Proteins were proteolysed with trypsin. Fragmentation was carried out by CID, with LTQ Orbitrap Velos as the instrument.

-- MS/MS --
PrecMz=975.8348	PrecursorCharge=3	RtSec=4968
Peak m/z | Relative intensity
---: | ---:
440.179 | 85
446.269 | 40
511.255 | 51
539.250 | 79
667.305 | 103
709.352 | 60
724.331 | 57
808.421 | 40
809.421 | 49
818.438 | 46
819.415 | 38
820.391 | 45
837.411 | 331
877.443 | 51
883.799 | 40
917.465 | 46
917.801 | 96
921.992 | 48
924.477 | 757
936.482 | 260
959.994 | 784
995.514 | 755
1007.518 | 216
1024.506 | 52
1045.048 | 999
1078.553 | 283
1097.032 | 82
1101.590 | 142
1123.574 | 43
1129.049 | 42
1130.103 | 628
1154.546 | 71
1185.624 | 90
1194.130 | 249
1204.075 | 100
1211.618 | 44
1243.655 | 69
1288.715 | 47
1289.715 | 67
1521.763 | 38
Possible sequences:
1) FEYVQGIVAAPDGTLYVADTGNDLIRK, high
Error: -3.2 ppm
Intensity explained: 86%
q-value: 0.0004
Matched peaks: y20²⁺ (1045.048) | y18²⁺ (959.994) | y17²⁺ (924.477) | y19²⁺ (995.514) | y22²⁺ (1130.103) | b7 (837.411) | b10 (1078.553) | b8 (936.482) | y23²⁺ (1194.130) | b9 (1007.518) | y21²⁺ (1101.590) | b5 (667.305) | y23-NH3²⁺ (1185.624) | b3 (440.179) | b4 (539.250) | y24²⁺ (1243.655) | b6 (724.331) | a4 (511.255) | a7 (809.421) | y15²⁺ (818.438) | b7-NH3 (820.391) | y25³⁺ (883.799)